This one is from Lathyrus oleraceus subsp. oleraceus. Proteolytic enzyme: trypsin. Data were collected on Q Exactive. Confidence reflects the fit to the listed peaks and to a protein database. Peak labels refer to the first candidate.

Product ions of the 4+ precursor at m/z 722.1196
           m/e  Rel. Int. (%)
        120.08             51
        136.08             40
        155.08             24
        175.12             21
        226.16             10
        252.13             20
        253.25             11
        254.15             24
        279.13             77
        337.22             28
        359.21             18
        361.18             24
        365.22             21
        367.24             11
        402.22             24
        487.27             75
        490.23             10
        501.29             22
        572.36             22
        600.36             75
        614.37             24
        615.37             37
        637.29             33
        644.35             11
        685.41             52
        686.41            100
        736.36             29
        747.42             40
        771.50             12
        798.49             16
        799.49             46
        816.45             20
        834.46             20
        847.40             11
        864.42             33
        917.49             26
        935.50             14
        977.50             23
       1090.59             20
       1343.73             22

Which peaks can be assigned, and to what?
175.12 y1, 361.18 y3, 490.23 y4, 637.29 y5, 736.36 y6, 864.42 y7, 977.50 y8, 1090.59 y9, 1343.73 y12, 359.21 b1, 487.27 b2, 600.36 b3, 747.42 b4, 834.46 b5, 935.50 b6, 847.40 y7-NH3, 816.45 b5-H2O, 917.49 b6-H2O, 572.36 a3, 155.08 internal PG, 254.15 internal PGV, 367.24 internal PGVL, 120.08 imm F, 136.08 imm Y

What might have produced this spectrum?
[TMT6plex]-EQIFSTYSDNQPGVLIQVFEGER
Reliability: near certain

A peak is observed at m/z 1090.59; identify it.
The ion y9 gives the peak at m/z 1090.59; it corresponds to the last 9 residues (LIQVFEGER), charge 1+.

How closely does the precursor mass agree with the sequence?
The error is +1.6 ppm relative to the theoretical m/z of 722.1184.

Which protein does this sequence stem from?
Heat shock protein hsp70 (hsp70, Q40980, Pisum sativum), residues 430 to 452 (other genes whose proteins hold it: 1).